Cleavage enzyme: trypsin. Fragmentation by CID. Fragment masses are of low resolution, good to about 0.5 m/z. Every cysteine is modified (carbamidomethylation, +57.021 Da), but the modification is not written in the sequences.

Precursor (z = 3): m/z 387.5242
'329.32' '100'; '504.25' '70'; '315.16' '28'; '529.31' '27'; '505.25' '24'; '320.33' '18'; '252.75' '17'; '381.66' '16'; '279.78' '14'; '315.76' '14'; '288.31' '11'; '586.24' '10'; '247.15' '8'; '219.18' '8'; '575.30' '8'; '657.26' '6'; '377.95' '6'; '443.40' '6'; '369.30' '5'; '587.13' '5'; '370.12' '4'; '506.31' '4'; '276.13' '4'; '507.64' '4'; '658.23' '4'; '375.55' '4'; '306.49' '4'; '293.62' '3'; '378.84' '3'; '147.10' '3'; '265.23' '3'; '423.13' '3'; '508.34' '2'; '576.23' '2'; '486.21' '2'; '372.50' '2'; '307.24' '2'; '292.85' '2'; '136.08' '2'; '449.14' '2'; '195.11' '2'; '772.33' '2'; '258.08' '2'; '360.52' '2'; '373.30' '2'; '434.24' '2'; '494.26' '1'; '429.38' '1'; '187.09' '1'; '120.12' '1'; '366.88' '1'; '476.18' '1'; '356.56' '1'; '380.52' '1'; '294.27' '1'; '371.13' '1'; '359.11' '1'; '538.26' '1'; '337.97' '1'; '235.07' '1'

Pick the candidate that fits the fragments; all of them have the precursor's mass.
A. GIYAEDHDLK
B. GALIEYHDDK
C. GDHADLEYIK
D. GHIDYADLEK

GHIDYADLEK, candidate D. Series b and y, matched ions: 4 for A, 3 for B, 5 for C and 16 for D.

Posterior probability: 99%
Explained peaks: 147.10 (y_1) | 276.13 (y_2) | 504.25 (y_4) | 252.75 (y_4++) | 575.30 (y_5) | 288.31 (y_5++) | 423.13 (b_4) | 586.24 (b_5) | 293.62 (b_5++) | 657.26 (b_6) | 329.32 (b_6++) | 772.33 (b_7) | 443.40 (b_8++) | 507.64 (b_9++) | 486.21 (y_4-H2O) | 320.33 (b_6-H2O++) | 381.66 (precursor-H2O+++) | 505.25 (y_4 13C) | 576.23 (y_5 13C) | 587.13 (b_5 13C)